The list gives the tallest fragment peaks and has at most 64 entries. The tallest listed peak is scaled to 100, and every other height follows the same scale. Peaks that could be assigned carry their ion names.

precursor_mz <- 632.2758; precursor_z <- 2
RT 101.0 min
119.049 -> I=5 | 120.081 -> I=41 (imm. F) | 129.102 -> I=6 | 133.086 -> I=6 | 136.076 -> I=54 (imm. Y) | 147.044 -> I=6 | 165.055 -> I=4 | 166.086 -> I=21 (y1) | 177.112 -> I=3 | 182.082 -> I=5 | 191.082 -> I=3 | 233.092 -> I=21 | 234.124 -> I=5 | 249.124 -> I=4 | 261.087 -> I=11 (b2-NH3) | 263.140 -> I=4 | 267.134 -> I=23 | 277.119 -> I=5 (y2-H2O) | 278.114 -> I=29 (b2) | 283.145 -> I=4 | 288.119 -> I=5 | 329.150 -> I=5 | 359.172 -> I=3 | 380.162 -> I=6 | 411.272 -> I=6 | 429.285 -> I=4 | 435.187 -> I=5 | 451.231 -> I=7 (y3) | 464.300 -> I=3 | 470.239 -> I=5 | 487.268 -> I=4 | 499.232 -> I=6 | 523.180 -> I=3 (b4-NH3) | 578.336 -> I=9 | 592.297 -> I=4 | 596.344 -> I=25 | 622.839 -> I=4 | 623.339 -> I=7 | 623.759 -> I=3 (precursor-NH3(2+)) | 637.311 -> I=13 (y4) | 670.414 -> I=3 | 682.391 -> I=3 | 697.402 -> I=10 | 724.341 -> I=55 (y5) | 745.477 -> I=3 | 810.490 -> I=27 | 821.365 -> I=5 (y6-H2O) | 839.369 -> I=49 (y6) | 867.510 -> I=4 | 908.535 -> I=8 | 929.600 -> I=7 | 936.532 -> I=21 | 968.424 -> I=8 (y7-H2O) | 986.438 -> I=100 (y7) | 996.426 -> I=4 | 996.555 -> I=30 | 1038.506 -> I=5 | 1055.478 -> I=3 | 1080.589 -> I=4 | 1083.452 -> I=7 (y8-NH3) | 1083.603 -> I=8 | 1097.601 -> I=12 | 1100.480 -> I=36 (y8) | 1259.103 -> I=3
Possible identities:
* YNFDSWREF, probability 99%
Modified residues: none
Formula: C60H74N14O17
Theoretical neutral mass: 1262.5356 Da
Explained intensity: 56%
Bond coverage: 7 of 8
Precursor neutral mass: 1262.537 Da
Residues whose order the peaks leave open: R7-E8

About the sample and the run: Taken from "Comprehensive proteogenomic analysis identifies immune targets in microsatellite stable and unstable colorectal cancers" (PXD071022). Biological source: Homo sapiens. Experimental condition: material: primary tumor tissue (colon); clinical group: colorectal adenocarcinoma; extract: HLA class I peptides (W6/32 immunoprecipitation). No digest: the peptides were measured without adding a protease. The instrument used was Orbitrap Ascend.